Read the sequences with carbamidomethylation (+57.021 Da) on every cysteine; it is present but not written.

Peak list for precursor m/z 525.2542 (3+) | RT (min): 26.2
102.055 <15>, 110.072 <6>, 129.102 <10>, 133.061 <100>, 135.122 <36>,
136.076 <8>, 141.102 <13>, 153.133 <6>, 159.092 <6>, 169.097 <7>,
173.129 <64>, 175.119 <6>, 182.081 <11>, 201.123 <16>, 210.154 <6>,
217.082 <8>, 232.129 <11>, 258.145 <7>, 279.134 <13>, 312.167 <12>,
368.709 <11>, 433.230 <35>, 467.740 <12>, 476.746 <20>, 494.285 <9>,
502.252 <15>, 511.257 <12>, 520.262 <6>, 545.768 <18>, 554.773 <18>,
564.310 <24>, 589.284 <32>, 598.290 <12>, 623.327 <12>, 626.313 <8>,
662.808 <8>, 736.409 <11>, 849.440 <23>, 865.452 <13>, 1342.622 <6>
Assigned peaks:
y1 133.061
y2 232.129
b4 494.285
b5 623.327
b5²⁺ 312.167
b6 736.409
b6²⁺ 368.709
b7 865.452
b7²⁺ 433.230
b8²⁺ 476.746
b9²⁺ 520.262
b12 1342.622
b8-H2O²⁺ 467.740
b9-H2O²⁺ 511.257
b10-H2O²⁺ 554.773
b11-H2O²⁺ 598.290
b12-H2O²⁺ 662.808
int(IS-CO) 173.129
int(IS) 201.123
int(ES) 217.082
immonium E 102.055
immonium H 110.072
Rank 1: RISHELESSSSEVN
Posterior probability: 0.99
Modified residues: none
Calculated mass: 1572.7380 Da
Precursor error: +1.8 ppm
Bond coverage: 8 of 13
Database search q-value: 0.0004

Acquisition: Sample organism: Mus musculus. Male mice were fed a heavy-lysine SILAC diet for 3-week pulses at different ages (weaning to 7 weeks, with or without a 3-week light chase; 12–15 weeks; 42–45 weeks). The study measured new protein incorporation into cartilage, bone, skin and plasma to follow proteome turnover during skeletal growth and ageing. Sample details: treatment: pulsed SILAC heavy lysine diet. Cleaved with trypsin. Dissociation method: HCD.